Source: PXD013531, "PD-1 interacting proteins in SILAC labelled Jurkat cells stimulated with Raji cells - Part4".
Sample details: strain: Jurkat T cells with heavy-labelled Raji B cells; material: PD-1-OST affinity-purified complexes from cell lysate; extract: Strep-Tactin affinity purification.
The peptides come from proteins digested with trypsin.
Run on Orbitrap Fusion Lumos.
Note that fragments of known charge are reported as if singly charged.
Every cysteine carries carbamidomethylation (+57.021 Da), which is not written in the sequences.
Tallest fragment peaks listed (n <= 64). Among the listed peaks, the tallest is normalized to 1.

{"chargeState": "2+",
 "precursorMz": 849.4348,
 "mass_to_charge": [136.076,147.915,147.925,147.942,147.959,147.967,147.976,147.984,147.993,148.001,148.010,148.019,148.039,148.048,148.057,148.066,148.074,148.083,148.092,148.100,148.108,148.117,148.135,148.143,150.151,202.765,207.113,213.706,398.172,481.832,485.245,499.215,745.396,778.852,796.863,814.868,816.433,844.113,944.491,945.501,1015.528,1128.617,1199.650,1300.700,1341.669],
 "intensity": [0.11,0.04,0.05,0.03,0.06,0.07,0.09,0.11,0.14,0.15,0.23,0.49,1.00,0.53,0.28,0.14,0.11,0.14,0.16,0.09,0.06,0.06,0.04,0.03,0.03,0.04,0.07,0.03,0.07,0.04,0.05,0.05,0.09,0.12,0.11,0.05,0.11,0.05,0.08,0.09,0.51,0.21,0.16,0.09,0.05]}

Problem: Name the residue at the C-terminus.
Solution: Lysine (K).

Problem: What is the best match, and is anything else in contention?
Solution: SFYTAIAQAFLSNEK[Label:13C(6)15N(2)]
Probability correct: 99%

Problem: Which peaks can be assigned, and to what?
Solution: y4 (485.245) | y6 (745.396) | y7 (816.433) | y8 (944.491) | y9 (1015.528) | y10 (1128.617) | y11 (1199.650) | y12 (1300.700) | b3 (398.172) | b4 (499.215) | a2 (207.113) | immonium Y (136.076) | y8+i (945.501)